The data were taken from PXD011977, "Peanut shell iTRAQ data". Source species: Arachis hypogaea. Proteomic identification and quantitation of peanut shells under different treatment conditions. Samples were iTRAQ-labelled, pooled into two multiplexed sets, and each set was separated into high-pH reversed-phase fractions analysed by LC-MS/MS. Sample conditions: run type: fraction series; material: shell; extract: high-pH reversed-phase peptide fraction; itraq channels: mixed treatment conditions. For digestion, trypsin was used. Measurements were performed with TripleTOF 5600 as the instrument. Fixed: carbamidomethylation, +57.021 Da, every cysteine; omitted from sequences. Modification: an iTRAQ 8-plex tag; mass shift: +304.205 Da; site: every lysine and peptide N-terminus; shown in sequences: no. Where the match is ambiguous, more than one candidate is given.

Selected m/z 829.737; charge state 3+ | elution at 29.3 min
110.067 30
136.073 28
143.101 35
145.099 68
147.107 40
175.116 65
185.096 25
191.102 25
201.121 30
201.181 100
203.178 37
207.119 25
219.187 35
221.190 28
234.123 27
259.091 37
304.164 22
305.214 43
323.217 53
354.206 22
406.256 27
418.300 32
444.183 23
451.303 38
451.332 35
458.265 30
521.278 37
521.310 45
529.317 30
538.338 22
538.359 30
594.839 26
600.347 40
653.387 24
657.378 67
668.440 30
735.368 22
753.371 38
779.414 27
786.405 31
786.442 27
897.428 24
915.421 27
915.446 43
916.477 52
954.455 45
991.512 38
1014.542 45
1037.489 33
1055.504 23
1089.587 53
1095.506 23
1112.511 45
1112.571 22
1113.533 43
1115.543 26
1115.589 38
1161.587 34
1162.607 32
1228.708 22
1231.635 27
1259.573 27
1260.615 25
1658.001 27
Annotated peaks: y1 (175.116), y3-NH3 (354.206), b1 (406.256), y4 (458.265), b2 (521.278), y5 (529.317), y6 (600.347), y7 (657.378), b4-H2O (735.368), b4 (753.371), y8 (786.405), y9-H2O (897.428), y9 (915.446), b6 (954.455), y10 (1014.542), b7-H2O (1037.489), b7 (1055.504), b8-NH3 (1095.506), b8 (1112.511), y11 (1115.589), b9 (1259.573)
Best candidate: TDMTSNTGFITVEEGAASPVR
Estimated probability: 0.99
Could also be: nothing close
Modifications: only the fixed ones
Calculated monoisotopic mass: 2486.2266 Da
Matched intensity: 34%
Cleavages seen: 16 of 20
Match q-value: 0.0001
From protein: (+)-neomenthol dehydrogenase (Ahy_A02g009446, A0A445EH43)
Position in protein: 498-518
Measured neutral mass: 2486.189 Da